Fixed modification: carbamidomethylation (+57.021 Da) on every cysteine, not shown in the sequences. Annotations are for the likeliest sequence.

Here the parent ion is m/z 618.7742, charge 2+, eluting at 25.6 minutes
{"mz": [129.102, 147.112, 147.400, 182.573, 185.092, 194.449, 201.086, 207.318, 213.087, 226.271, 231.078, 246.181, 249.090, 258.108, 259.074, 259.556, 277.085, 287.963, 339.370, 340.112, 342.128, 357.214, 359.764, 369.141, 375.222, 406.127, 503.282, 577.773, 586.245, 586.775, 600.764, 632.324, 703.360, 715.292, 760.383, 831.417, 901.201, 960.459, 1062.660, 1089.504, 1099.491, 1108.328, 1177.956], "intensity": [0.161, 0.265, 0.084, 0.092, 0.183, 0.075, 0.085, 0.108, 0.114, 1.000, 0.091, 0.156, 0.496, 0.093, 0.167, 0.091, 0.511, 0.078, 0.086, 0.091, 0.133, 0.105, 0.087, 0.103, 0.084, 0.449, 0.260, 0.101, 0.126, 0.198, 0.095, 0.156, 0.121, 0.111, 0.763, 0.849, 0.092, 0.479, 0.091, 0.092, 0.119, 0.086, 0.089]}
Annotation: 147.112 [y1 +K], 246.181 [y2 +V], 375.222 [y3 +E], 503.282 [y5 +GA], 632.324 [y6 +E], 703.360 [y7 +A], 760.383 [y8 +G], 831.417 [y9 +A], 960.459 [y10 +E], 1089.504 [y11 +E], 277.085 [b2 +M(+15.99)E], 406.127 [b3 +E], 129.102 [y1-H2O], 357.214 [y3-H2O], 213.087 [b2-CH4SO], 259.074 [b2-H2O], 342.128 [b3-CH4SO], 249.090 [a2], 586.775 [parent-CH4SO++], 201.086 [internal EA], 258.108 [internal EAG]
First choice: M(+15.99)EEAGAEGAEVK (0.99)
Molecular formula: C49H81N13O22S
Calculated monoisotopic mass: 1235.5340 Da
Error: -0.1 ppm
Share of listed intensity explained: 65%
Bond coverage: 10 of 11
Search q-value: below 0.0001
From protein: Suppressor of forked domain-containing protein (CHLRE_16g670300v5, A0A2K3CUA0)
Protein positions: 281-292
Protein's organism: Chlamydomonas reinhardtii

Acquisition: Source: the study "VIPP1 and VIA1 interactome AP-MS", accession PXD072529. Species listed for the study: Synechocystis sp. PCC 6803 and Chlamydomonas reinhardtii. Sample conditions: extract: co-immunoprecipitation eluate, in-gel trypsin digest. The sample was digested using trypsin. The method of fragmentation was HCD.